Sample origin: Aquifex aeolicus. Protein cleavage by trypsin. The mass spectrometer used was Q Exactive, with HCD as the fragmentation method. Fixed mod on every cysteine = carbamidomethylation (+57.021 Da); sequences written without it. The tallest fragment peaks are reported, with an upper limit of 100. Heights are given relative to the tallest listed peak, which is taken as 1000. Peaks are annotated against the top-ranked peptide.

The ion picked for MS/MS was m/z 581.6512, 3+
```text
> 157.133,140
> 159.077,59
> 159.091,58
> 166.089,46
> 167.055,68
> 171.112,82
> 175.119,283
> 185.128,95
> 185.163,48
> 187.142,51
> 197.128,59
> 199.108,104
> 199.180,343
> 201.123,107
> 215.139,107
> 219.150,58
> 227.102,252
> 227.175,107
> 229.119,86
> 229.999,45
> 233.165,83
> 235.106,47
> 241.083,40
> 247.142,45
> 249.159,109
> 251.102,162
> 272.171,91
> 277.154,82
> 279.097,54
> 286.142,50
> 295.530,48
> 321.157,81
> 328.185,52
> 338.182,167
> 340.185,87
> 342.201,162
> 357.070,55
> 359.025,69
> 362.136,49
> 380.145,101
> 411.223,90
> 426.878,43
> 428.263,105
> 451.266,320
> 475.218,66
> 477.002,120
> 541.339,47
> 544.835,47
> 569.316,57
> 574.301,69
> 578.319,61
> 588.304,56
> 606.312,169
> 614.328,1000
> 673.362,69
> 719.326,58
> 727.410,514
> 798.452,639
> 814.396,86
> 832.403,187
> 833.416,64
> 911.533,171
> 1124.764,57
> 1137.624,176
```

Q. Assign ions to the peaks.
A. {"y(1) +R": 175.119, "y(2) +Y": 338.182, "y(3) +L": 451.266, "y(4) +Y": 614.328, "y(5) +I": 727.410, "y(6) +A": 798.452, "y(7) +I": 911.533, "y(9) +PE": 1137.624, "y(9) 2+": 569.316, "b(2) +LI": 227.175, "b(3) +D": 342.201, "b(5) +YT": 606.312, "b(7) +PE": 832.403, "y(2)-NH3": 321.157, "b(5)-H2O": 588.304, "b(7)-H2O": 814.396, "a(2)": 199.180, "a(5)": 578.319, "IA-CO internal": 157.133, "TP-CO internal": 171.112, "IA internal": 185.128, "TP internal": 199.108, "ID-CO internal": 201.123, "PE internal": 227.102, "ID internal": 229.119, "IY-CO internal": 249.159, "DY-CO internal": 251.102, "IY internal": 277.154, "DY internal": 279.097, "PEI internal": 340.185, "DYT-H2O internal": 362.136, "DYT internal": 380.145, "PEIA internal": 411.223}

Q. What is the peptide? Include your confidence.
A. LIDYTPEIAIYLYR, probability 99%

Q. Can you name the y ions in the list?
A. y1, y2, y3, y4, y5, y6, y7 and y9.

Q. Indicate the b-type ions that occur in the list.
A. b2, b3, b5 and b7.